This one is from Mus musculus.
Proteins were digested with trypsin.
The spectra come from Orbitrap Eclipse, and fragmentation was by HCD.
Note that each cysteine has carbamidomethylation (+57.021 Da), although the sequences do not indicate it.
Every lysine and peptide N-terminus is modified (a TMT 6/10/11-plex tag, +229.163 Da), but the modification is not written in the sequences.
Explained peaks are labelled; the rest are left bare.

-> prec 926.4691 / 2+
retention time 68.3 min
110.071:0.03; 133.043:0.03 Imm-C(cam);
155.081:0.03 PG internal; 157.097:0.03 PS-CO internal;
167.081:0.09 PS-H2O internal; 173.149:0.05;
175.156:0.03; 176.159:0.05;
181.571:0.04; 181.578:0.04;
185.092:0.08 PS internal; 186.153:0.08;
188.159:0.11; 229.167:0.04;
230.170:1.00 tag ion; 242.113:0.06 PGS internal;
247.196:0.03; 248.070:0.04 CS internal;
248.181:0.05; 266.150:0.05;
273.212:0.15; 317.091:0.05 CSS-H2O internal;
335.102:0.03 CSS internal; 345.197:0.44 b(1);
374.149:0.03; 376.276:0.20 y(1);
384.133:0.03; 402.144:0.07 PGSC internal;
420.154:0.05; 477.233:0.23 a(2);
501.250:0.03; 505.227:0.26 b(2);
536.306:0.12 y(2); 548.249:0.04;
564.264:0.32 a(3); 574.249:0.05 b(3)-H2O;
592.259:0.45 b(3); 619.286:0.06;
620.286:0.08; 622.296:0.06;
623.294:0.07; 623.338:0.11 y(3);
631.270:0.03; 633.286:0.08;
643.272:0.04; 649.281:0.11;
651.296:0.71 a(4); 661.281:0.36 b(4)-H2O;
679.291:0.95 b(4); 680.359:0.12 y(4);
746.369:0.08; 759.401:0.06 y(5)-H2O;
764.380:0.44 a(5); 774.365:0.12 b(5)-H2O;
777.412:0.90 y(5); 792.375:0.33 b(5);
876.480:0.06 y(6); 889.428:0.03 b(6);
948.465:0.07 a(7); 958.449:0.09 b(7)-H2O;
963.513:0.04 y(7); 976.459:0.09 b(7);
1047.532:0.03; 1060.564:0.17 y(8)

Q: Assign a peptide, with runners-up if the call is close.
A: DCSSIPSVPGSCK [99%]

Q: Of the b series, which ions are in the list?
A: b1, b2, b3, b4, b5, b6 and b7.

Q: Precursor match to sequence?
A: Theory gives m/z 926.4709; the error is then -1.9 ppm.

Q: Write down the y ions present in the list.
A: y1, y2, y3, y4, y5, y6, y7 and y8.